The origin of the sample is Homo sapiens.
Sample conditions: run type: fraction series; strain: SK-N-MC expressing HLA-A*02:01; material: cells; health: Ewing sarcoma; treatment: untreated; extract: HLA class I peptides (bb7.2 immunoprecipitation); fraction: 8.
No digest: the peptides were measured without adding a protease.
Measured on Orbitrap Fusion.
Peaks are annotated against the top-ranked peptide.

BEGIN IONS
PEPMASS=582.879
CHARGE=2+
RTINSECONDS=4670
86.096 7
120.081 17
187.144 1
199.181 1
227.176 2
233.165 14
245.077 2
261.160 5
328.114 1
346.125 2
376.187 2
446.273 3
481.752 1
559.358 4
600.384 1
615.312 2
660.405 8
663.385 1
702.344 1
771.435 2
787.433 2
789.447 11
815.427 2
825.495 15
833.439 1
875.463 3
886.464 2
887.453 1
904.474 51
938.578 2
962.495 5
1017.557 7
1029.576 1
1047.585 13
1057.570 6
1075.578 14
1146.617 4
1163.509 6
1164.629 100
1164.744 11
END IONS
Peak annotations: 600.384 is y6, 825.495 is y8, 938.578 is y9, 227.176 is b2, 199.181 is a2, 1164.744 is precursor, 86.096 is immonium L/I
Sequence: LLIPQGAILRA
Confidence: good
Chemical formula: C54H97N15O13 | Calculated monoisotopic mass: 1163.7390 Da | Explained intensity: 12% | Cleavages seen: 3 of 10 | Protein match: YEATS domain-containing protein 2 (YEATS2, Q9ULM3) | Residues: 775-785 | Organism: Homo sapiens | Stretches of unproven order: P4-Q5, G6-A11
Probable second peptide in the scan: FLDETLRSLA, 2+, precursor 582.82. Ions: 261.160 is b2, 376.187 is b3, 446.273 is y4, 559.358 is y5, 660.405 is y6, 789.447 is y7, 875.463 is b7, 904.474 is y8, 962.495 is b8, 1017.557 is y9, 1075.578 is b9